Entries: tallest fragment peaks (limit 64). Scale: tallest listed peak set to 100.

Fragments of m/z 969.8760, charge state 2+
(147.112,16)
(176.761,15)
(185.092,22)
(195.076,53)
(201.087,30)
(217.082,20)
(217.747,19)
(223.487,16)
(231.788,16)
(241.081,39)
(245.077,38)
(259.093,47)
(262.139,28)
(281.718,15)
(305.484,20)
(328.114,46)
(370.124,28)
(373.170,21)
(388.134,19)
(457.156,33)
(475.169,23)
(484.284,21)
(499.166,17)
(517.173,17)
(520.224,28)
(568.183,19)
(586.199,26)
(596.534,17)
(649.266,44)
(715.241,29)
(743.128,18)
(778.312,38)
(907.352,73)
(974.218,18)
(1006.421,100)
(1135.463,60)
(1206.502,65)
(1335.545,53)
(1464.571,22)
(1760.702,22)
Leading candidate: ETDEEEAEVEEEEEDK
Match confidence: near certain
Calculated mass: 1937.7386 Da
Error: -0.6 ppm
Explained intensity: 75%
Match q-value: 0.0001
Measured neutral mass: 1937.737 Da
Identified fragments: 1006.42 (y(8)), 907.35 (y(7)), 1206.50 (y(10)), 1135.46 (y(9)), 1335.55 (y(11)), 259.09 (EE internal), 328.11 (b(3)-18), 649.27 (y(5)), 241.08 (EE-18 internal), 778.31 (y(6)), 245.08 (DE internal), 457.16 (b(4)-18), 201.09 (EA internal), 715.24 (b(6)-18), 262.14 (y(2)), 370.12 (EEE-18 internal), 520.22 (y(4)), 586.20 (b(5)-18), 475.17 (b(4)), 1464.57 (y(12)), 373.17 (y(3)-18), 217.08 (TD internal), 388.13 (EEE internal), 517.17 (EEEE internal), 147.11 (y(1))

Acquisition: Organism of origin: Sparus aurata. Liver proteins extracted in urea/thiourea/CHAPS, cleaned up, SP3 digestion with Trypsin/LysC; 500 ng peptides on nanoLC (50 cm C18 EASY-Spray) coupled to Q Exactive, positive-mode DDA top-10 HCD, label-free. Experimental condition: material: liver; trial: overcrowding; time: 54 days. Peptides were produced with trypsin as the protease. Analysis was carried out on Q Exactive.